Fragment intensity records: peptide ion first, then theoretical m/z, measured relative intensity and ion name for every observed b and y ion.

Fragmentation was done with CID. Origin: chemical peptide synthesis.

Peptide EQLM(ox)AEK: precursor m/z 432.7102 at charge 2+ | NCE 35
m/z 147.113: 43 = y1
m/z 247.618: 2 = y4^2+
m/z 258.108: 12 = b2
m/z 276.155: 19 = y2
m/z 304.160: 17 = y5^2+
m/z 347.193: 100 = y3
m/z 368.189: 6 = y6^2+
m/z 371.193: 8 = b3
m/z 494.228: 57 = y4
m/z 518.228: 3 = b4
m/z 589.265: 10 = b5
m/z 607.312: 53 = y5
m/z 718.308: 8 = b6
m/z 735.371: 4 = y6

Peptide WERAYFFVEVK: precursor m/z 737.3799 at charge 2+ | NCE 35
m/z 246.181: 18 = y2
m/z 316.129: 1 = b2
m/z 375.224: 5 = y3
m/z 472.230: 4 = b3
m/z 474.292: 5 = y4
m/z 500.737: 3 = b7^2+
m/z 501.768: 2 = y8^2+
m/z 543.267: 3 = b4
m/z 550.272: 8 = b8^2+
m/z 579.819: 20 = y9^2+
m/z 614.793: 14 = b9^2+
m/z 621.361: 6 = y5
m/z 644.340: 2 = y10^2+
m/z 664.327: 3 = b10^2+
m/z 706.331: 8 = b5
m/z 768.429: 5 = y6
m/z 853.399: 11 = b6
m/z 931.492: 3 = y7
m/z 1000.468: 21 = b7
m/z 1002.529: 6 = y8
m/z 1099.536: 31 = b8
m/z 1228.579: 100 = b9
m/z 1327.647: 37 = b10

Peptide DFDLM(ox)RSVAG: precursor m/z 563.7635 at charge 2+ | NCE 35
m/z 246.145: 1 = y3
m/z 263.103: 4 = b2
m/z 333.177: 1 = y4
m/z 378.130: 6 = b3
m/z 397.679: 2 = b6^2+
m/z 432.716: 9 = y8^2+
m/z 441.195: 4 = b7^2+
m/z 489.278: 12 = y5
m/z 490.729: 32 = b8^2+
m/z 491.214: 21 = b4
m/z 506.250: 2 = y9^2+
m/z 526.247: 100 = b9^2+
m/z 636.313: 10 = y6
m/z 638.249: 6 = b5
m/z 749.397: 6 = y7
m/z 794.350: 6 = b6
m/z 864.424: 13 = y8
m/z 881.382: 6 = b7
m/z 980.451: 65 = b8

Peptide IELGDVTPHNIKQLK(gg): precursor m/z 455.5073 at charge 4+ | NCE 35
m/z 243.134: 20 = b2
m/z 261.156: 1 = y1
m/z 286.512: 2 = y6^3+
m/z 356.218: 3 = b3
m/z 398.231: 2 = y9^3+
m/z 431.254: 6 = y10^3+
m/z 439.910: 1 = b12^3+
m/z 469.597: 3 = y11^3+
m/z 482.596: 2 = b13^3+
m/z 488.604: 8 = y12^3+
m/z 497.793: 3 = y7^2+
m/z 520.291: 5 = b14^3+
m/z 526.298: 100 = y13^3+
m/z 528.266: 2 = b5
m/z 546.320: 11 = y8^2+
m/z 569.313: 21 = y14^3+
m/z 596.844: 8 = y9^2+
m/z 627.335: 2 = b6
m/z 646.378: 8 = y10^2+
m/z 659.362: 1 = b12^2+
m/z 703.891: 14 = y11^2+
m/z 732.402: 26 = y12^2+

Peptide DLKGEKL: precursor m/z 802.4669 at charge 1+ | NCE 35
m/z 260.197: 2 = y2
m/z 357.213: 1 = b3
m/z 414.235: 2 = b4
m/z 543.277: 22 = b5
m/z 574.356: 7 = y5
m/z 671.372: 100 = b6
m/z 687.440: 63 = y6

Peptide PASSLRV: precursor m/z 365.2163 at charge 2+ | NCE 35
m/z 169.097: 33 = b2
m/z 256.129: 6 = b3
m/z 274.187: 2 = y2
m/z 306.677: 13 = b6^2+
m/z 316.690: 4 = y6^2+
m/z 343.161: 2 = b4
m/z 387.271: 5 = y3
m/z 456.245: 2 = b5
m/z 474.303: 11 = y4
m/z 561.336: 100 = y5
m/z 632.373: 30 = y6

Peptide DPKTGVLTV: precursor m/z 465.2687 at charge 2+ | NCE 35
m/z 213.087: 2 = b2
m/z 219.134: 41 = y2
m/z 332.218: 18 = y3
m/z 341.182: 9 = b3
m/z 356.205: 2 = b7^2+
m/z 406.729: 100 = b8^2+
m/z 407.755: 44 = y8^2+
m/z 442.230: 7 = b4
m/z 488.308: 2 = y5
m/z 499.251: 4 = b5
m/z 589.356: 8 = y6
m/z 598.320: 33 = b6
m/z 711.404: 76 = b7
m/z 717.451: 5 = y7
m/z 812.451: 42 = b8

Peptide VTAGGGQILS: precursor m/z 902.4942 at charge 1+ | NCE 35
m/z 443.225: 4 = b6
m/z 460.277: 2 = y4
m/z 571.283: 12 = b7
m/z 574.320: 2 = y6
m/z 631.341: 13 = y7
m/z 684.367: 83 = b8
m/z 702.378: 16 = y8
m/z 797.452: 100 = b9
m/z 803.426: 2 = y9